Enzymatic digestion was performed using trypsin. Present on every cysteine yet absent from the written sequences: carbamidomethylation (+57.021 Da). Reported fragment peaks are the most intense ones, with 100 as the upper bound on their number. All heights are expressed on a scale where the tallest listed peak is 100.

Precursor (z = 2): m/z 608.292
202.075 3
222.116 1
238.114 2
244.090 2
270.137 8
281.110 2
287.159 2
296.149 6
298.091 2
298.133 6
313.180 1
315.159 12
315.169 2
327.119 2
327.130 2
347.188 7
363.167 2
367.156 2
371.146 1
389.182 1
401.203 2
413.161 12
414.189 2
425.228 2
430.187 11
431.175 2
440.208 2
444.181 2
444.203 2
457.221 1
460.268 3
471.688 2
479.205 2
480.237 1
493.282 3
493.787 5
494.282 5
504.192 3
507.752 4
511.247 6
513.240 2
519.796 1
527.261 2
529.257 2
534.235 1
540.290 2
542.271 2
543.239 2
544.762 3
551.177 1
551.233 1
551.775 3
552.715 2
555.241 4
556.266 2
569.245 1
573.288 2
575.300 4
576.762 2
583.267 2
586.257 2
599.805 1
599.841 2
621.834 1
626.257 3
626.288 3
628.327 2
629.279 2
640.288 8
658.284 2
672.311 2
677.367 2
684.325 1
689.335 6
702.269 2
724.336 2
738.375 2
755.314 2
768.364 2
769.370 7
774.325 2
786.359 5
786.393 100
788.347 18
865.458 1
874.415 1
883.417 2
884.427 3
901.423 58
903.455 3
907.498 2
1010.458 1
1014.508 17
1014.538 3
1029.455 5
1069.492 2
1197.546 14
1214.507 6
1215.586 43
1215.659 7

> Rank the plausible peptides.
* SNIDPNDLAEK - very strong

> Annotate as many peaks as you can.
[(298.133, "b3-NH3"), (315.169, "b3"), (327.130, "internal DPN"), (347.188, "y3"), (413.161, "b4-NH3"), (430.187, "b4"), (440.208, "internal NIDP"), (460.268, "y4"), (507.752, "y9²⁺"), (511.247, "internal PNDLA"), (556.266, "y10-NH3²⁺"), (575.300, "y5"), (640.288, "internal PNDLAE"), (672.311, "y6-NH3"), (689.335, "y6"), (769.370, "y7-NH3"), (786.393, "y7"), (883.417, "y8-H2O"), (901.423, "y8"), (1014.508, "y9"), (1069.492, "b10")]

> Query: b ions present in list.
b3, b4 and b10.

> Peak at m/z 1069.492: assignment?
The m/z 1069.492 peak is b10, meaning the first 10 residues (SNIDPNDLAE), charge 1+.

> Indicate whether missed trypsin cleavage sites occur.
Zero.

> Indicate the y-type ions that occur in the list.
y3, y4, y5, y6, y7, y8 and y9.